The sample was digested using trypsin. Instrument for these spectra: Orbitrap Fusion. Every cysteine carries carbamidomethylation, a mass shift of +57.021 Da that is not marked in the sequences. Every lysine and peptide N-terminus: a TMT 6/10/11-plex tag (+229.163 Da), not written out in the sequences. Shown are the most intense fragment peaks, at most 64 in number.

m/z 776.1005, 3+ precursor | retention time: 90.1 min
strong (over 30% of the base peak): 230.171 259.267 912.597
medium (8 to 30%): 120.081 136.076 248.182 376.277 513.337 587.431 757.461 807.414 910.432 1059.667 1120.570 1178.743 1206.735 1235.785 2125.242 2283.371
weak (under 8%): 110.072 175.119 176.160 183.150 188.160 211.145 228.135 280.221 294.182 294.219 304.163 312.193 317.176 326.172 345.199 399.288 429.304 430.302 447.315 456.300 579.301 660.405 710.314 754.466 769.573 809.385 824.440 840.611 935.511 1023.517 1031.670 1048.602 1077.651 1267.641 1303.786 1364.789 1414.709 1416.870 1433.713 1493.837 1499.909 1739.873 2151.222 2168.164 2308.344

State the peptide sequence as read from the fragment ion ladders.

Since the precursor at m/z 776.1005 has charge 3+, its neutral mass is 2325.280 Da.

y ladder, starting at 19.018 for water plus a proton, read from the C-terminus:
y1 175.119: +156.101 = R
y2 304.163: +129.044 = E
y 710.314: +406.151 = an unresolved gap
y 809.385: +99.071 = V
y 910.432: +101.047 = T
y 1023.517: +113.085 = L/I
y 1120.570: +97.053 = P
y 1267.641: +147.071 = F
y 1414.709: +147.068 = F
y 1739.873: +325.164 = an unresolved gap
MH+ - last y ion: 586.41 = K(+229.16) with the terminal +229.16

The b ions, taken from the N-terminus, build up from a proton (1.007):
b1 587.431: +586.424 = K(+229.16) with the terminal +229.16
b 912.597: +325.166 = an unresolved gap
b 1059.667: +147.070 = F
b 1206.735: +147.068 = F
b 1303.786: +97.051 = P
b 1416.870: +113.084 = L/I

These steps get as far as K(325.166 Da)FFPLTV(406.151 Da)ER, leaving the gaps open. Leu and Ile weigh the same, so both are written L.

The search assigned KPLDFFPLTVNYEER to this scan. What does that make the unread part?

The gap of 325.166 is PLD, calculated 325.164.
The gap of 406.151 is NYE, calculated 406.149.
Its calculated mass is 2325.277 Da, and the precursor gives 2325.280.

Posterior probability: 99%
Peaks accounted for:
120.081	imm F
136.076	imm Y
175.119	y1
230.171	cleaved tag
294.182	internal PLT-H2O
294.219	b1^2
304.163	y2
312.193	internal PLT
326.172	internal PLD
399.288	b3^2
587.431	b1
710.314	y5
769.573	a3
809.385	y6
910.432	y7
912.597	b4
1023.517	y8
1031.670	a5
1059.667	b5
1120.570	y9
1178.743	a6
1206.735	b6
1267.641	y10
1303.786	b7
1414.709	y11
1416.870	b8
1499.909	b9-H2O
1739.873	y14